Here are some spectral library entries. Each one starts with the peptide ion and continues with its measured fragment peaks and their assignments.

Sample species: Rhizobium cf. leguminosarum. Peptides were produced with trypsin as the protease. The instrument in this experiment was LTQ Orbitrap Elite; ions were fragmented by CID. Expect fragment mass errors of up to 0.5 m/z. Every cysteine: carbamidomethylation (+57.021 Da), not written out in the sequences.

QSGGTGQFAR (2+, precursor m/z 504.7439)
175.0  2 [y1]
246.0  3 [y2]
388.1  2
393.2  8 [y3]
394.1  1 [y3 M+1]
396.1  3
414.1  5 [b5-NH3]
453.0  2
465.2  1
478.2  5
478.6  5
487.2  33
495.8  100 [precursor-H2O^2]
521.2  2 [y4]
578.2  11 [y5]
579.2  3 [y5 M+1]
581.1  2
599.1  2 [b7-NH3]
679.3  2 [y6]
736.3  1
746.2  2 [b8-NH3]
793.3  4 [y8]
794.3  2 [y8 M+1]
817.2  1 [b9-NH3]
Match confidence: 0.99

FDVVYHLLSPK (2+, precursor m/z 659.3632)
234.9  7 [a2]
244.0  9 [y2]
262.9  12 [b2]
331.0  41 [y3]
334.1  6 [a3]
362.0  33 [b3]
429.2  7 [y7^2]
433.1  9 [a4]
444.1  6
461.1  14 [b4]
478.7  8 [y8^2]
479.1  7
504.2  6
519.3  6 [y9-H2O^2]
528.2  90 [y9^2]
528.7  42
542.1  6
546.2  5
557.2  24 [y5]
565.7  21
585.8  14 [y10^2]
586.3  12
602.2  34
602.6  20
615.3  11
624.2  10 [b5]
625.1  6
626.7  10
640.4  6
641.3  25
642.3  16
643.3  5
644.4  6
649.7  12
650.3  33 [precursor-H2O^2]
650.8  23
694.3  35 [y6]
695.3  11 [y6 M+1]
761.2  14 [b6]
762.3  7 [b6 M+1]
774.3  5
776.3  6
825.7  6
839.5  5 [y7-H2O]
857.4  100 [y7]
858.4  34 [y7 M+1]
873.3  12
874.4  14 [b7]
875.4  7 [b7 M+1]
890.3  9
896.7  9
944.3  6
956.5  47 [y8]
957.5  26 [y8 M+1]
959.4  6 [a8]
984.4  6
987.4  43 [b8]
988.5  19 [b8 M+1]
1055.5  12 [y9]
1056.5  14 [b9-H2O]
1074.5  25 [b9]
1075.4  17 [b9 M+1]
1106.5  6
1170.6  6 [y10]
Match confidence: 0.99

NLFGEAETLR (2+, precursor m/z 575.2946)
185.9  5
186.8  4
199.9  12 [a2]
228.0  9 [b2]
291.0  6
316.0  3
333.1  13
375.0  20 [b3]
376.1  4 [b3 M+1]
389.0  6 [y3]
411.0  5
448.0  8
461.2  10
461.7  11 [y8^2]
477.2  5
483.3  7
483.6  5
496.1  9
497.2  4
518.1  10 [y4]
518.7  5
521.3  3
523.7  5
524.1  7
524.7  3
533.2  3 [a5]
540.9  5
544.2  4 [b5-NH3]
545.3  4
548.2  4
558.1  13
558.9  6
559.2  4
561.2  8 [b5]
563.1  4
566.3  91 [precursor-H2O^2]
566.7  100
567.2  27
589.2  13 [y5]
590.3  16
609.3  9
632.3  4 [b6]
637.3  4
674.3  4
703.3  9
704.4  4
718.3  7 [y6]
722.3  13
723.3  4
763.4  7
775.4  39 [y7]
776.4  21 [y7 M+1]
818.4  37
819.4  7
860.3  5
908.4  9
909.5  4
922.4  62 [y8]
923.4  28 [y8 M+1]
924.5  5
933.4  6
965.5  47
966.4  16
1046.6  4
Match confidence: 0.90

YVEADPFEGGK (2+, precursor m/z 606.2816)
235.0  30 [a2]
235.9  4
261.0  4 [y3]
262.9  26 [b2]
263.9  3
389.1  3
392.1  10 [b3]
446.0  3
463.1  9 [b4]
466.0  3
466.5  4
468.1  5
475.2  2 [y9^2]
475.5  3
477.1  3
485.4  4
493.2  3
524.6  3
540.0  2
541.2  2
561.2  3
578.1  15 [b5]
579.1  4 [b5 M+1]
580.4  2
589.1  4
594.4  3
594.9  6
596.9  4
597.1  7
597.7  8
634.2  33 [y6]
635.2  8 [y6 M+1]
650.2  5
727.8  3
728.2  4
749.2  23 [y7]
750.1  7 [y7 M+1]
752.2  3
759.3  4
785.9  3
807.3  5
807.7  2
816.3  6
816.8  6
820.3  29 [y8]
821.3  10 [y8 M+1]
822.2  5
823.3  5
854.4  4
856.8  3
870.9  2
931.4  4 [y9-H2O]
932.2  2
949.4  100 [y9]
950.3  38 [y9 M+1]
951.2  5
951.5  2
953.5  7
985.4  5
1003.5  3
1004.4  3
1048.4  3 [y10]
1064.4  3
1066.5  6
Match confidence: 0.99

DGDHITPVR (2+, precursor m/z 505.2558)
174.9  7 [y1]
223.0  2
251.0  3
310.0  4
353.0  2
361.6  46 [y6^2]
362.0  22
371.0  22 [y3]
372.2  4 [y3 M+1]
397.0  8 [a4]
398.1  2
407.0  4 [b4-H2O]
408.0  5
408.9  4
410.1  2
410.7  2
419.2  6 [y7^2]
423.1  2
425.0  27 [b4]
425.9  4 [b4 M+1]
428.1  3
430.1  3
430.5  3
438.6  15 [y8-H2O^2]
439.0  8
447.6  100 [y8^2]
448.0  44
448.6  4
452.5  4
465.6  2
472.2  65 [y4]
473.1  13 [y4 M+1]
474.0  3
483.1  4
483.5  2
483.9  2
487.1  9
487.6  8
488.1  6
492.1  3
496.1  53
496.6  59 [precursor-H2O^2]
510.1  10 [a5]
511.2  3
520.1  3 [b5-H2O]
521.0  2
524.1  2
538.1  20 [b5]
539.1  6 [b5 M+1]
585.2  44 [y5]
586.2  16 [y5 M+1]
600.2  4
601.0  2
621.2  4 [b6-H2O]
622.2  2
639.2  12 [b6]
640.2  3 [b6 M+1]
697.1  4
722.4  4 [y6]
723.4  2 [y6 M+1]
774.2  3
835.3  9 [b8]
836.4  4 [b8 M+1]
837.3  2
Match confidence: 0.99